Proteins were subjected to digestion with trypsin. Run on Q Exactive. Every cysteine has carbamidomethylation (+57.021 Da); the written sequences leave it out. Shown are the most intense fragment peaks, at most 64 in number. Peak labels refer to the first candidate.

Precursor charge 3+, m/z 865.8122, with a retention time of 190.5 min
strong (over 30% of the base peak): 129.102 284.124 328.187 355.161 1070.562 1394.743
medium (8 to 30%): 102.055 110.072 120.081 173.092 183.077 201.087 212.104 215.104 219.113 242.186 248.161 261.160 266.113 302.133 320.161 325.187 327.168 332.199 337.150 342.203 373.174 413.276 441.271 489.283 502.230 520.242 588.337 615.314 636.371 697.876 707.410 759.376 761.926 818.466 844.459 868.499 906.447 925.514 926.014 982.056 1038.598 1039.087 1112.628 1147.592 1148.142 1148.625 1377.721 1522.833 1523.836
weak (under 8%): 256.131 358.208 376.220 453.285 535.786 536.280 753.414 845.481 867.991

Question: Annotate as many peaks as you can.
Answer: a1 at 102.055 | immonium H at 110.072 | immonium F at 120.081 | y1-H2O at 129.102 | a2 at 173.092 | b2-H2O at 183.077 | b2 at 201.087 | int(PN) at 212.104 | int(DV) at 215.104 | int(AF) at 219.113 | int(LK) at 242.186 | y2 at 248.161 | int(FL) at 261.160 | b3-H2O at 284.124 | b3 at 302.133 | int(TAF) at 320.161 | int(PNL) at 325.187 | int(LDV) at 328.187 | int(AFL) at 332.199 | int(LLD) at 342.203 | b4-H2O at 355.161 | y3-H2O at 358.208 | b4 at 373.174 | y3 at 376.220 | int(LLDV) at 441.271 | int(LKPN) at 453.285 | b5-H2O at 502.230 | b5 at 520.242 | y9²⁺ at 535.786 | b6-H2O at 615.314 | y5 at 636.371 | y12²⁺ at 697.876 | y6 at 707.410 | y13-NH3²⁺ at 753.414 | y13²⁺ at 761.926 | y14²⁺ at 818.466 | y16²⁺ at 925.514 | y16²⁺ iso1 at 926.014 | y17²⁺ at 982.056 | y18²⁺ at 1038.598 | y9 at 1070.562 | y12-NH3 at 1377.721 | y12 at 1394.743 | y13 at 1522.833 | y13 iso1 at 1523.836

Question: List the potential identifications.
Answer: EATAFLLDVLKPNLPEHAFLQTK
Match probability: 99%
Alternative assignments: none

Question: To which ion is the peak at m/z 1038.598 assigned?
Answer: The identity of the m/z 1038.598 peak is y18²⁺: the last 18 residues (LLDVLKPNLPEHAFLQTK), charge 2+.

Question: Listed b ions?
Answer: b2, b3, b4 and b5.